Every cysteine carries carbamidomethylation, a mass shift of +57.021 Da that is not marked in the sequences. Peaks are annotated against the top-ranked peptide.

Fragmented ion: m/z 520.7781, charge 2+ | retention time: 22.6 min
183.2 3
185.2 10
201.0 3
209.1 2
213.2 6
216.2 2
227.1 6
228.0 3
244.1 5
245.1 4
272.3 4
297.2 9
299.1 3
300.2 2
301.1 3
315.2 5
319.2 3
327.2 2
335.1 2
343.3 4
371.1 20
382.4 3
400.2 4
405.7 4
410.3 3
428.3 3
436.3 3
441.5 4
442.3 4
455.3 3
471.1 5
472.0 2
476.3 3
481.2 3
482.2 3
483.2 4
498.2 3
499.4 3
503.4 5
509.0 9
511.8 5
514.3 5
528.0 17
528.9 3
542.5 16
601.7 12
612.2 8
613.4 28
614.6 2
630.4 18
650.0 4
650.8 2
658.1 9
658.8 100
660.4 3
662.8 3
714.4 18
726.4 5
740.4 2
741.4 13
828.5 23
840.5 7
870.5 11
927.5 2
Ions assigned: y(2) +PR (272.3), y(3) +A (343.3), y(5) +AQ (542.5), y(6) +A (613.4), y(7) +L (726.4), y(8) +N (840.5), b(3) +EAN (315.2), b(4) +L (428.3), b(5) +A (499.4), b(2)-H2O (183.2), b(3)-H2O (297.2), b(4)-H2O (410.3), b(5)-H2O (481.2), a(4) (400.2), a(8) (741.4)
Rank 1: EANLAAQAPR
Est. probability: 99%
PTMs: none
Chemical formula: C43H73N15O15
Monoisotopic mass: 1039.5411 Da
Explained intensity: 23%
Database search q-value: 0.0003
Organism: Mus musculus
Measured neutral mass: 1039.542 Da

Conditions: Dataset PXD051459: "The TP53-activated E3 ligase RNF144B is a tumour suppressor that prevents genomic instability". Biological source: Mus musculus. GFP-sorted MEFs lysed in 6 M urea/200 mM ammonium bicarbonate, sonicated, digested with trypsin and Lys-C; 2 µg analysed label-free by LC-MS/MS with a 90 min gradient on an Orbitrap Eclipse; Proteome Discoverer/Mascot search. Recorded for this sample: material: oncogene-expressing (E1A, HRas G12V) mouse embryonic fibroblasts; genotype: control shRNA (Renilla); medium: DMEM with 10% FBS. The enzyme used for digestion was trypsin. Fragmentation: HCD; instrument: Orbitrap Eclipse. Fragment tolerance: 0.5 m/z.